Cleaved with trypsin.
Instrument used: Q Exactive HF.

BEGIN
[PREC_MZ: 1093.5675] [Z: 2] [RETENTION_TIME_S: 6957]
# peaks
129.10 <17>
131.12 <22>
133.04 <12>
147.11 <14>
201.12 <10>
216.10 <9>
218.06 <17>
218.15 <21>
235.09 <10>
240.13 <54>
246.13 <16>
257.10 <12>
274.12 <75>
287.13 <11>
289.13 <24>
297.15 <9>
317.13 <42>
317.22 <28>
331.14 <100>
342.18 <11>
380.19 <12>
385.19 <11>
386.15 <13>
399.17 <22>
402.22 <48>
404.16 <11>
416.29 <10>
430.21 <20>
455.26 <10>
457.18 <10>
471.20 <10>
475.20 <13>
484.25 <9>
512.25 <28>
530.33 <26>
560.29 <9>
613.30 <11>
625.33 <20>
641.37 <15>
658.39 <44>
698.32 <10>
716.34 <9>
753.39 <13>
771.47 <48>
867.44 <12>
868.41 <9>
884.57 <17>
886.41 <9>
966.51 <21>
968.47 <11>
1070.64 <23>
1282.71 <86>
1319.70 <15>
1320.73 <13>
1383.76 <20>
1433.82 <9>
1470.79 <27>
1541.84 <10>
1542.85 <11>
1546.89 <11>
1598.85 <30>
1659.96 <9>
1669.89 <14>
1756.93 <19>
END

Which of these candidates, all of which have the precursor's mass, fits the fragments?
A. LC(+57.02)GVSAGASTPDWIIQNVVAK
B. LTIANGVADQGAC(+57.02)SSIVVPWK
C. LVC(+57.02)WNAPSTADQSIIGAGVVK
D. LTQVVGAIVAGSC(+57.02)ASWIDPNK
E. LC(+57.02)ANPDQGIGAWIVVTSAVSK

LC(+57.02)GVSAGASTPDWIIQNVVAK, choice A.

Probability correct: 99%
Matched peaks:
| m/z | ion |
|---|---|
| 129.10 | y(1)-H2O |
| 133.04 | immonium C(cam) |
| 147.11 | y(1) |
| 201.12 | y(2)-NH3 |
| 216.10 | SAG internal |
| 218.06 | C(+57.02)G internal |
| 218.15 | y(2) |
| 246.13 | a(2) |
| 274.12 | b(2) |
| 287.13 | SAGA internal |
| 317.13 | C(+57.02)GV internal |
| 317.22 | y(3) |
| 331.14 | b(3) |
| 342.18 | QNV internal |
| 399.17 | PDW internal |
| 402.22 | a(4) |
| 404.16 | C(+57.02)GVS internal |
| 416.29 | y(4) |
| 430.21 | b(4) |
| 455.26 | IQNV internal |
| 512.25 | PDWI internal |
| 530.33 | y(5) |
| 625.33 | PDWII internal |
| 641.37 | y(6)-NH3 |
| 658.39 | y(6) |
| 698.32 | b(8)-H2O |
| 716.34 | b(8) |
| 753.39 | PDWIIQ internal |
| 771.47 | y(7) |
| 886.41 | b(10)-H2O |
| 1070.64 | y(9) |
| 1282.71 | y(11) |
| 1383.76 | y(12) |
| 1470.79 | y(13) |
| 1541.84 | y(14) |
| 1542.85 | y(14) isotope |
| 1598.85 | y(15) |
| 1669.89 | y(16) |
| 1756.93 | y(17) |